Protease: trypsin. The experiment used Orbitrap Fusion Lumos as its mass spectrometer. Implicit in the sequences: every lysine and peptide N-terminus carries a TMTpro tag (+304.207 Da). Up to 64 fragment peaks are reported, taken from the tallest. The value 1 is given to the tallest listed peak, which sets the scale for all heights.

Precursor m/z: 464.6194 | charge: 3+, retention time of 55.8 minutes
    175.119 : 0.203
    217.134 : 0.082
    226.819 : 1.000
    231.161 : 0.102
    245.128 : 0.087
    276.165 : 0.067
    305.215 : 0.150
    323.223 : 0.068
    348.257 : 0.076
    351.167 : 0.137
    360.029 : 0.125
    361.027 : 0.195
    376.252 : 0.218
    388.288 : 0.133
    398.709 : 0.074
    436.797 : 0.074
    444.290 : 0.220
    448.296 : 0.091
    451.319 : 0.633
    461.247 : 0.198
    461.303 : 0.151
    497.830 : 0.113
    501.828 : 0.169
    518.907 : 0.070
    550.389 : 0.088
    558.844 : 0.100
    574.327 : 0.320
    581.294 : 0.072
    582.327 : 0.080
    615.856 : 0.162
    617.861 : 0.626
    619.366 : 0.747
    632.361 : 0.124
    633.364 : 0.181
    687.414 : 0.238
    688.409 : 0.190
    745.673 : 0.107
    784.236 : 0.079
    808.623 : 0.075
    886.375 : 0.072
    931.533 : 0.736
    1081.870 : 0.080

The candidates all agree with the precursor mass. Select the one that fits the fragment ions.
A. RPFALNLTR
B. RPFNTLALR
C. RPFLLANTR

Answer: C
The counts of b and y ions that match are 6 for A, 4 for B and 9 for C.

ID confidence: 0.99
What each peak is: 175.119 y_1 | 231.161 b_1^2 | 276.165 y_2 | 305.215 whole tag | 461.247 y_4 | 501.828 b_6^2 | 558.844 b_7^2 | 574.327 y_5 | 687.414 y_6 | 688.409 b_3-17 | 931.533 y_8